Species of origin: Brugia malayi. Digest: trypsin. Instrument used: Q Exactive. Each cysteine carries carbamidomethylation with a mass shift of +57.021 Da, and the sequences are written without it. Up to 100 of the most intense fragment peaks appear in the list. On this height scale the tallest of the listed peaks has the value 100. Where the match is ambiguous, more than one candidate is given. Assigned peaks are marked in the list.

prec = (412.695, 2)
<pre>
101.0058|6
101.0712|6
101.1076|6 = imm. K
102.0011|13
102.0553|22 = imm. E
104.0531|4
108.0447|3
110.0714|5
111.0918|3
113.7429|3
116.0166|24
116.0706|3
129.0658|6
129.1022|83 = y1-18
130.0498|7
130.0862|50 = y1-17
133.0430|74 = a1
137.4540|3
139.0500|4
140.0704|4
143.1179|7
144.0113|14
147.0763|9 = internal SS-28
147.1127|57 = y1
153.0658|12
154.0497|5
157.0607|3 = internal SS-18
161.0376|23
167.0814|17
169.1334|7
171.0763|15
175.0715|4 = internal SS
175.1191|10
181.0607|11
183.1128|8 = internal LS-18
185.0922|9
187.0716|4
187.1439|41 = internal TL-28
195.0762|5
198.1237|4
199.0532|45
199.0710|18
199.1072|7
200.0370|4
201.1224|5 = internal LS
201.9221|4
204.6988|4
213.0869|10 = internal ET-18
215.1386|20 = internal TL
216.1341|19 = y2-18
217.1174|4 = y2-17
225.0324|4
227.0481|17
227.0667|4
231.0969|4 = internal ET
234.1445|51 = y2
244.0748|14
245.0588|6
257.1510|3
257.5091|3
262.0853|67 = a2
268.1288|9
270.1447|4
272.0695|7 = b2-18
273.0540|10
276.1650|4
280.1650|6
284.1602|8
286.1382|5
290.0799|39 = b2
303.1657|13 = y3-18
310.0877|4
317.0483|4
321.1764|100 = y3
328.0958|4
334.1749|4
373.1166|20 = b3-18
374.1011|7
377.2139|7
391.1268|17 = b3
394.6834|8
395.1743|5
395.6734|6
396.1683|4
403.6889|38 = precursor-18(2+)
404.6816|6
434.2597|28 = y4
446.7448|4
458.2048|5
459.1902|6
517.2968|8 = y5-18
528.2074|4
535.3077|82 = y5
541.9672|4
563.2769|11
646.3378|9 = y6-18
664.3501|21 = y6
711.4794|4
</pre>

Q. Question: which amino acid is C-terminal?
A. K, lysine.

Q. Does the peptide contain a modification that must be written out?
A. The answer is no.

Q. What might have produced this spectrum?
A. CETLSSK
Chance of being right: 0.99

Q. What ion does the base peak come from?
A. At m/z 321.1764: y3, corresponding to the last 3 residues (SSK), charge 1+.

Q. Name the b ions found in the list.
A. b2 and b3.

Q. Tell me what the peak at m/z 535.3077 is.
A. It is y5 at m/z 535.3077: the last 5 residues (TLSSK), charge 1+.